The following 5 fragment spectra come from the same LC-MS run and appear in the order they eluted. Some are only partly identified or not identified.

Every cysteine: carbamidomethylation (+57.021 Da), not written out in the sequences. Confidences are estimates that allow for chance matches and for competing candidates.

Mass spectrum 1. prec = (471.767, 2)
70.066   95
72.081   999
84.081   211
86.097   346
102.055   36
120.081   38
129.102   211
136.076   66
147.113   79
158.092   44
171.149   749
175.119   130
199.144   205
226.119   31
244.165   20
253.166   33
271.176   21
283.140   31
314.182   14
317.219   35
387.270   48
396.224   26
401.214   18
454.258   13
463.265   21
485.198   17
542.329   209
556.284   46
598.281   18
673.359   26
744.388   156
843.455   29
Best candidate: VVSDPQGIK (secure)
Backbone bonds with an ion: 5 of 8 | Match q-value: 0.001 | Protein's organism: Capra hircus | Measured neutral mass: 941.519 Da
Identified fragments: 70.07 (imm. P), 72.08 (imm. V), 84.08 (imm. K-17), 86.10 (imm. L/I), 129.10 (y1-18), 147.11 (y1), 171.15 (a2), 199.14 (b2), 226.12 (int. PQ), 283.14 (int. PQG), 317.22 (y3), 396.22 (int. PQGI), 542.33 (y5), 744.39 (y7), 843.46 (y8)

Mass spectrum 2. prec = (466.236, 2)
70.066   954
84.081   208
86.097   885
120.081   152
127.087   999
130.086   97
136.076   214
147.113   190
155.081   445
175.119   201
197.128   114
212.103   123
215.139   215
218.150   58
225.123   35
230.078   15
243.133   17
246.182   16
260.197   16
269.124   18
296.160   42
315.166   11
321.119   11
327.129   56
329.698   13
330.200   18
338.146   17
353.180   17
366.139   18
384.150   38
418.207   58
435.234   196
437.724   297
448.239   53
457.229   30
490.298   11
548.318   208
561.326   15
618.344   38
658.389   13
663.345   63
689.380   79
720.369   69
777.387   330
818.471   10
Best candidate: GPGGDLPYR (secure)
Backbone bonds with an ion: 7 of 8 | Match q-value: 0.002 | Measured neutral mass: 930.457 Da
Identified fragments: 70.07 (imm. P), 86.10 (imm. L/I), 127.09 (a2), 136.08 (imm. Y), 155.08 (b2), 175.12 (y1), 212.10 (b3), 230.08 (int. GGD), 269.12 (b4), 327.13 (int. PGGD), 366.14 (b5-18), 384.15 (b5), 418.21 (y3-17), 435.23 (y3), 437.72 (y8^2), 457.23 (parent-18^2), 548.32 (y4), 663.35 (y5), 720.37 (y6), 777.39 (y7)

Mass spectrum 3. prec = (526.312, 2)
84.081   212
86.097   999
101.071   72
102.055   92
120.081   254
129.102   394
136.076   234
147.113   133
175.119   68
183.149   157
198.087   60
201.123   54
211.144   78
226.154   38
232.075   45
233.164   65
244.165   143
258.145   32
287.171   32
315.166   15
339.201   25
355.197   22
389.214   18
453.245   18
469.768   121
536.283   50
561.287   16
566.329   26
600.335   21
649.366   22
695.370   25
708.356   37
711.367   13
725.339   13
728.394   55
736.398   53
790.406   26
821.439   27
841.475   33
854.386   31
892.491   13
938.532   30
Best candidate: unknown
Measured neutral mass: 1050.609 Da

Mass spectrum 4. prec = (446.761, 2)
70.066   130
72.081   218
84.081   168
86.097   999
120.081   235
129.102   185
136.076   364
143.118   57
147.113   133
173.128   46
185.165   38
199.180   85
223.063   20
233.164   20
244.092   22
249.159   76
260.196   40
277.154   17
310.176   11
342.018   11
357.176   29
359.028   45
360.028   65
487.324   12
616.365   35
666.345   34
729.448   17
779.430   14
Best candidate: none found
Measured neutral mass: 891.507 Da

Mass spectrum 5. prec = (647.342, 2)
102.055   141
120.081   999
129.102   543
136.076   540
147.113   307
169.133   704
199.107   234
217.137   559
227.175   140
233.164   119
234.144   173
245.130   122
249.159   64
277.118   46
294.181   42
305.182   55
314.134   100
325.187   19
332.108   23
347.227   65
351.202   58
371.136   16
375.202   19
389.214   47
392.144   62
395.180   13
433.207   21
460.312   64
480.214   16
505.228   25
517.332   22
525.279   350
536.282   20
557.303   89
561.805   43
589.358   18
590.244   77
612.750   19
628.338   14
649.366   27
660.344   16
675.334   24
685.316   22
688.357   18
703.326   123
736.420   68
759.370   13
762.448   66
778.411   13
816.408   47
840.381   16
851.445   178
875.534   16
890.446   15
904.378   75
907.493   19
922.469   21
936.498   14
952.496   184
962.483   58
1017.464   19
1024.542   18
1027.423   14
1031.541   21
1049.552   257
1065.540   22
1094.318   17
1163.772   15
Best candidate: none found
Measured neutral mass: 1292.669 Da

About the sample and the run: Sample source (organism): Capra hircus. Sample details: material: rumen fluid. The proteins underwent trypsin digestion. The mass spectrometer was Q Exactive HF.